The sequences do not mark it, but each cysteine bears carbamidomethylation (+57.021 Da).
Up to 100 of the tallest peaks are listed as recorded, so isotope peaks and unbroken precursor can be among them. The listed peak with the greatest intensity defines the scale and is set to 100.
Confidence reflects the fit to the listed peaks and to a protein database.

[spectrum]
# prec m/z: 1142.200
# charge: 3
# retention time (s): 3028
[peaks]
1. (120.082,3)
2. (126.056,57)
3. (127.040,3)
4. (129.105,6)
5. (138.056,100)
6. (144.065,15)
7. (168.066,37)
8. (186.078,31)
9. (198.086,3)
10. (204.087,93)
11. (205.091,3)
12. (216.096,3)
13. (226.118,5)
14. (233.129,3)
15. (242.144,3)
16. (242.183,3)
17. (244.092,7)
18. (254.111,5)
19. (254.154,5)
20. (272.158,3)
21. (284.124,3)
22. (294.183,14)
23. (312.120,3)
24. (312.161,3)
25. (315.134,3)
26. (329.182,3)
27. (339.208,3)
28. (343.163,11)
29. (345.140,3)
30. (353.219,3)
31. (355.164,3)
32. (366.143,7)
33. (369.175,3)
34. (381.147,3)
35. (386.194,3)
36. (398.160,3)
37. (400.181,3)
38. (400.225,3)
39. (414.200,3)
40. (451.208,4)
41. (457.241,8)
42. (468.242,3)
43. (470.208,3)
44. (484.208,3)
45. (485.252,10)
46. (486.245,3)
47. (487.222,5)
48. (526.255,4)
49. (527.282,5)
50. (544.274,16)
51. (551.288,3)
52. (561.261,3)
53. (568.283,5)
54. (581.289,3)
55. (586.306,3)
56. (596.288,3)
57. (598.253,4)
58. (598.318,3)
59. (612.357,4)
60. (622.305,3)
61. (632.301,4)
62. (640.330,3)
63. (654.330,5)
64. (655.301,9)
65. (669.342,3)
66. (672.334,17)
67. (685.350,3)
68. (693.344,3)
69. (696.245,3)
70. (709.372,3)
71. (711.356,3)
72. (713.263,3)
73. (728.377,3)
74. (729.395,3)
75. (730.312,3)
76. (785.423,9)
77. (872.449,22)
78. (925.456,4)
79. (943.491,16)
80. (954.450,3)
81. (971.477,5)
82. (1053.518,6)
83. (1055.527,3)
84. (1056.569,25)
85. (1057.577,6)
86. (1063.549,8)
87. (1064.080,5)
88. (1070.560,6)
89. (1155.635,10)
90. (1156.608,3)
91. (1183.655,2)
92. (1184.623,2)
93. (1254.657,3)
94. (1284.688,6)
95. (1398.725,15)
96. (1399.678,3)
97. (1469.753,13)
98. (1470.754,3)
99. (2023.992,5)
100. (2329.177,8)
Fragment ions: [(294.18, "y2"), (457.24, "y3"), (544.27, "y4"), (672.33, "y5"), (785.42, "y6"), (872.45, "y7"), (943.49, "y8"), (1056.57, "y9"), (1155.64, "y10"), (1284.69, "y11"), (1398.73, "y12"), (1469.75, "y13"), (242.18, "b2"), (329.18, "b6++"), (971.48, "b9"), (486.25, "b9++"), (1070.56, "b10"), (1183.66, "b11"), (1254.66, "b12"), (654.33, "y5-H2O"), (655.30, "y5-NH3"), (339.21, "b3-NH3"), (468.24, "b4-NH3"), (640.33, "b6-NH3"), (711.36, "b7-NH3"), (954.45, "b9-NH3"), (1053.52, "b10-NH3"), (138.06, "ox HexNAc fragment"), (144.07, "ox HexNAc fragment"), (168.07, "ox HexNAc-2H2O"), (186.08, "ox HexNAc-H2O"), (204.09, "ox HexNAc"), (366.14, "ox HexHexNAc"), (709.37, "Y0+++"), (1063.55, "Y0++"), (2329.18, "Y1"), (198.09, "int(QS-H2O)"), (216.10, "int(QS)"), (244.09, "int(NE)"), (272.16, "int(LAS)"), (343.16, "int(NEV)"), (345.14, "int(NET)"), (414.20, "int(ANEV)"), (120.08, "imm. F"), (205.09, "ox HexNAc isotope"), (1057.58, "y9 isotope"), (1470.75, "y13 isotope")]
Suggested sequence: LKN[Glycan:HexNAc4Hex3]ETAANEVLASIQSYFK
Conf.: 90%
Mods: an N-glycan of composition HexNAc4Hex3 on N3; Backbone bonds with an ion: 13 of 18; Measured neutral mass: 3423.578 Da

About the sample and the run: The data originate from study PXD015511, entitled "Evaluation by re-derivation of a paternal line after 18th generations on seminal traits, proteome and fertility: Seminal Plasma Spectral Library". Sample source (organism): Oryctolagus cuniculus. The enzyme used for digestion was trypsin. Acquired on TripleTOF 5600.